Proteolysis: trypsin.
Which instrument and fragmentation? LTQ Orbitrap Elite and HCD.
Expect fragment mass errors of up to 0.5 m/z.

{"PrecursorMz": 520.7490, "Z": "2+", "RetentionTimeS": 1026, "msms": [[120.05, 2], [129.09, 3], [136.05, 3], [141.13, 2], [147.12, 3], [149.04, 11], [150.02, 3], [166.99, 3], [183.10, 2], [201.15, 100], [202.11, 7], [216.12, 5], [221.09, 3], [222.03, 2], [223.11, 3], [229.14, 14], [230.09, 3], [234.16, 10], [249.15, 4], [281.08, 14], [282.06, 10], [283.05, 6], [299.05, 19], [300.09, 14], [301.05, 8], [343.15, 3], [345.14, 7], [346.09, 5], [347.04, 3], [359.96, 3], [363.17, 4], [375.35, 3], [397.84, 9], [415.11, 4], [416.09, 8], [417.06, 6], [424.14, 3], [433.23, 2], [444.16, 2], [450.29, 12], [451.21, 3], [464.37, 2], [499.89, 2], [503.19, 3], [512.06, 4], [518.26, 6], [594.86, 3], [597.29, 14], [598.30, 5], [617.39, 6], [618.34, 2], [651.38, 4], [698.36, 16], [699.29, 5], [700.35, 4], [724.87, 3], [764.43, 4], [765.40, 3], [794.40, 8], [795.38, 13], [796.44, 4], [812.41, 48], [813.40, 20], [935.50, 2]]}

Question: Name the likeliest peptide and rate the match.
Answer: DINTFSESK
Certainty: 99%

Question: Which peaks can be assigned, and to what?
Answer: 147.12 (y1 +K), 234.16 (y2 +S), 363.17 (y3 +E), 450.29 (y4 +S), 597.29 (y5 +F), 299.05 (y5++), 698.36 (y6 +T), 812.41 (y7 +N), 229.14 (b2 +DI), 343.15 (b3 +N), 444.16 (b4 +T), 129.09 (y1-H2O), 216.12 (y2-H2O), 433.23 (y4-NH3), 794.40 (y7-H2O), 795.38 (y7-NH3), 397.84 (y7-H2O++), 201.15 (a2), 120.05 (immonium F), 451.21 (y4 13C), 598.30 (y5 13C), 699.29 (y6 13C), 796.44 (y7-NH3 13C), 813.40 (y7 13C)

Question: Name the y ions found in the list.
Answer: y1, y2, y3, y4, y5, y6 and y7.

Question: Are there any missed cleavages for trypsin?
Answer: No site was missed.

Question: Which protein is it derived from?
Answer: Peptidase M23 (Ccel_0282, B8I589, Ruminiclostridium cellulolyticum), residues 134 to 142.

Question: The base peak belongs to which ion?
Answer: At m/z 201.15 the ion is a2, which denotes the first 2 residues (DI), charge 1+, minus CO.